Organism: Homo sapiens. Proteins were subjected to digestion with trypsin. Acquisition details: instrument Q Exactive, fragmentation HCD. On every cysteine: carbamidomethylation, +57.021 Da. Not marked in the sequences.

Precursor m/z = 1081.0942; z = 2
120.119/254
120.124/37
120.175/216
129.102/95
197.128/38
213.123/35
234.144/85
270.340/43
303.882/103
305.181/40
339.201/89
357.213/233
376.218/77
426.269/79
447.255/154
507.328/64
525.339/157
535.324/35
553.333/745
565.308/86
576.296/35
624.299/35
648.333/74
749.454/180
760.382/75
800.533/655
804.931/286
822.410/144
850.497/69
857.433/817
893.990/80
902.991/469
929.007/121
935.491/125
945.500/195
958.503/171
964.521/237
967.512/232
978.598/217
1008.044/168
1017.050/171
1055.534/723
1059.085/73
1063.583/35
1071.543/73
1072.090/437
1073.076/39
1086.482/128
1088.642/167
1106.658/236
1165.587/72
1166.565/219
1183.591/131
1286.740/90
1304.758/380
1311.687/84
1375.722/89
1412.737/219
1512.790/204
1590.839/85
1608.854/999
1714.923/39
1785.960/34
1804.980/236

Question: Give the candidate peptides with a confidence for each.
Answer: KVEPVPVTKQPTPPSEAAASK [0.99]

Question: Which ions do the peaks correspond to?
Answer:
| m/z | ion |
|---|---|
| 1608.85 | y_16 |
| 857.43 | y_9 |
| 553.33 | b_5 |
| 1055.53 | y_11 |
| 902.99 | y_18++ |
| 1072.09 | precursor-H2O++ |
| 1304.76 | b_12 |
| 804.93 | y_16++ |
| 964.52 | b_19++ |
| 1106.66 | b_10 |
| 1804.98 | y_18 |
| 357.21 | b_3 |
| 967.51 | y_19++ |
| 1166.57 | y_12-NH3 |
| 1412.74 | y_14 |
| 978.60 | b_9 |
| 749.45 | b_7 |
| 1017.05 | y_20++ |
| 1008.04 | b_20++ |
| 1088.64 | b_10-H2O |
| 525.34 | a_5 |
| 447.26 | y_5 |
| 1183.59 | y_12 |
| 929.01 | b_18++ |
| 129.10 | y_1-H2O |
| 1286.74 | b_12-H2O |
| 339.20 | b_3-H2O |
| 1590.84 | y_16-H2O |
| 234.14 | y_2 |
| 1311.69 | y_13 |
| 893.99 | y_18-H2O++ |
| 426.27 | int PVTK |
| 376.22 | y_4 |
| 760.38 | y_8 |
| 1165.59 | y_12-H2O |
| 850.50 | b_8 |
| 305.18 | y_3 |
| 1714.92 | b_16 |
| 197.13 | int PV |
| 576.30 | y_6 |
| 535.32 | b_5-H2O |
| 1785.96 | b_17 |

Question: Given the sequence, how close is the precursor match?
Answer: m/z (calc) = 1081.0968; error = -2.4 ppm.

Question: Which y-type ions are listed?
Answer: y2, y3, y4, y5, y6, y8, y9, y11, y12, y13, y14, y16, y18, y19 and y20.

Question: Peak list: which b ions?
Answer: b3, b5, b7, b8, b9, b10, b12, b16, b17, b18, b19 and b20.

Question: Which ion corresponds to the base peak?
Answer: m/z 1608.854: y_16, the last 16 residues (PVTKQPTPPSEAAASK), charge 1+.